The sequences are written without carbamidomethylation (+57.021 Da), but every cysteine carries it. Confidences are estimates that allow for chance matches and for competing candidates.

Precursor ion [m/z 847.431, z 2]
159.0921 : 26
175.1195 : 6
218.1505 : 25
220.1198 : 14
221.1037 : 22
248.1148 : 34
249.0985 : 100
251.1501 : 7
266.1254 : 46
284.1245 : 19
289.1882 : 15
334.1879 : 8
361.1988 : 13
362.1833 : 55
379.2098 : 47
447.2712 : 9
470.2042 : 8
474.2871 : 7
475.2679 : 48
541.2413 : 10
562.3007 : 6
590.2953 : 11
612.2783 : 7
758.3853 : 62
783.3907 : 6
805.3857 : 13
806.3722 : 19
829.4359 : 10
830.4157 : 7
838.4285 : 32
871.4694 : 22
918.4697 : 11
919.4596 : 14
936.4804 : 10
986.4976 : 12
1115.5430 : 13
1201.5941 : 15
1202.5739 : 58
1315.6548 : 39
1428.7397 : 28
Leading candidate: QHLLSEDLPADWAAK
Certainty: 0.99
Close rivals: nothing close
PTMs: none
Share of listed intensity explained: 91%
Backbone bonds with an ion: 11 of 14
Protein match: Protein disulfide-isomerase (PDI, Q9GPH2)
Neutral mass: 1692.847 Da
Assigned peaks: 218.1505 -> y2 | 289.1882 -> y3 | 475.2679 -> y4 | 590.2953 -> y5 | 758.3853 -> y7 | 871.4694 -> y8 | 986.4976 -> y9 | 1115.5430 -> y10 | 1202.5739 -> y11 | 1315.6548 -> y12 | 1428.7397 -> y13 | 266.1254 -> b2 | 379.2098 -> b3 | 936.4804 -> b8 | 248.1148 -> b2-H2O | 249.0985 -> b2-NH3 | 361.1988 -> b3-H2O | 362.1833 -> b3-NH3 | 474.2871 -> b4-H2O | 562.3007 -> b5-NH3 | 805.3857 -> b7-H2O | 806.3722 -> b7-NH3 | 918.4697 -> b8-H2O | 919.4596 -> b8-NH3 | 1201.5941 -> b11-H2O | 838.4285 -> precursor-H2O^2 | 251.1501 -> internal-HL | 284.1245 -> internal-PAD | 470.2042 -> internal-PADW | 541.2413 -> internal-PADWA | 612.2783 -> internal-PADWAA | 159.0921 -> immonium W

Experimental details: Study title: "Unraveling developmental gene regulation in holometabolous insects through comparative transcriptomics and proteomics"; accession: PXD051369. The sample is from Bombyx mori. Experimental condition: material: whole animal; time: pupa, day 3 post-pupation; stage: pupa. Enzyme: trypsin. The mass spectrometer used was Orbitrap Exploris 480, with HCD as the fragmentation method.